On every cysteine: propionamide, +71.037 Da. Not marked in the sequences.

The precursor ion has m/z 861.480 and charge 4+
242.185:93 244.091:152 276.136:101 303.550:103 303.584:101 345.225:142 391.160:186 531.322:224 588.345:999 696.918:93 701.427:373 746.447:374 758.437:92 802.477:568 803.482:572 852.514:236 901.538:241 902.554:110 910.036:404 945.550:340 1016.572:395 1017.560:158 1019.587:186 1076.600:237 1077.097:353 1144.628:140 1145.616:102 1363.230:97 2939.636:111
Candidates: {"IKELLTAIRPDAVALVDAFDFQDVTLGSVLGR": "good"}
Modified residues: none | Molecular formula: C156H256N40O47 | Protein: Peroxisomal acyl-coenzyme A oxidase 1 (ACOX1, Q3SZP5) | Residues: 592-623 | Organism: Bos taurus
Annotation: b2+ (242.185); QD internal (244.091); y3+ (345.225); DFQ internal (391.160); y5+ (531.322); y6+ (588.345); y7+ (701.427); b14++ (746.447); y8+ (802.477); y8+ M+1 (803.482); b16++ (852.514); y9+ (901.538); b17++ (910.036); b18++ (945.550); y10+ (1016.572); b20++ (1076.600); b20++ M+1 (1077.097); y11+ (1144.628); b25-NH3++ (1363.230)

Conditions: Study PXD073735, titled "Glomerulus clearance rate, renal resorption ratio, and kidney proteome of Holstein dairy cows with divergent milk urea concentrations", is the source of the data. The origin of the sample is Bos taurus. Sample conditions: strain: German Holstein; material: kidney cortex and medulla; medium: total mixed ration, 15% crude protein. Proteins were proteolysed with trypsin. Which instrument? Q Exactive HF.